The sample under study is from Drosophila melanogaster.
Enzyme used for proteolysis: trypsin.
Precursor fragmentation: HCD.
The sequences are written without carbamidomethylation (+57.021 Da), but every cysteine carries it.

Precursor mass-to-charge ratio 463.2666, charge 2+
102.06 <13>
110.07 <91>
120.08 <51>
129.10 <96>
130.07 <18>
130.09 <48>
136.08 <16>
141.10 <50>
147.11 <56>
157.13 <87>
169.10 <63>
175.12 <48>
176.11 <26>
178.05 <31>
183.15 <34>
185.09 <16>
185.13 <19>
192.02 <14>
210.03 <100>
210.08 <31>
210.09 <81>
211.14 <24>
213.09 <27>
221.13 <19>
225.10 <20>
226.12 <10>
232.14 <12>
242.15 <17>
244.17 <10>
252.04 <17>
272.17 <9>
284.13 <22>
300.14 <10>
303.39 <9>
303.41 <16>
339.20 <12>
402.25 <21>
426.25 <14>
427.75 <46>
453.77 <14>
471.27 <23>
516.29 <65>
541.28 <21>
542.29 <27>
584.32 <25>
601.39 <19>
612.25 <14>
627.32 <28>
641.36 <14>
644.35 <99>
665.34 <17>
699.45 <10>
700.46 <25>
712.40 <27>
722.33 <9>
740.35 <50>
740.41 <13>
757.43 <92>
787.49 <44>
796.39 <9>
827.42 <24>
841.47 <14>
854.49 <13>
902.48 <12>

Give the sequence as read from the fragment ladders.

The uncharged mass of the precursor at m/z 463.2666 (2+) is 924.519 Da.

Beginning at water plus a proton (19.018), read the y ions from the C-terminus:
y1 175.12: +156.10 = R
y2 232.14: +57.02 = G
y4 402.25: +170.11 = a gap consistent with A + V, or G + L/I
y5 516.29: +114.04 = N
y6 644.35: +128.06 = Q
y7 757.43: +113.08 = L/I
y8 854.49: +97.06 = P
Mass difference, last y ion to MH+: 71.04 = A

So far the sequence reads APLQN<170.11>GR, with masses in place of the unread parts. Read L as L or I.

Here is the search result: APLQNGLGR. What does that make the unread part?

Gap 170.11 -> GL (170.106)
Calculated mass 924.514 Da; observed 924.519 Da.

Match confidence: 99%
Peak assignments: 141.10: a2 | 169.10: b2 | 175.12: y1 | 232.14: y2 | 339.20: internal PLQ | 402.25: y4 | 427.75: y8(2+) | 516.29: y5 | 627.32: y6-NH3 | 644.35: y6 | 740.41: y7-NH3 | 757.43: y7 | 854.49: y8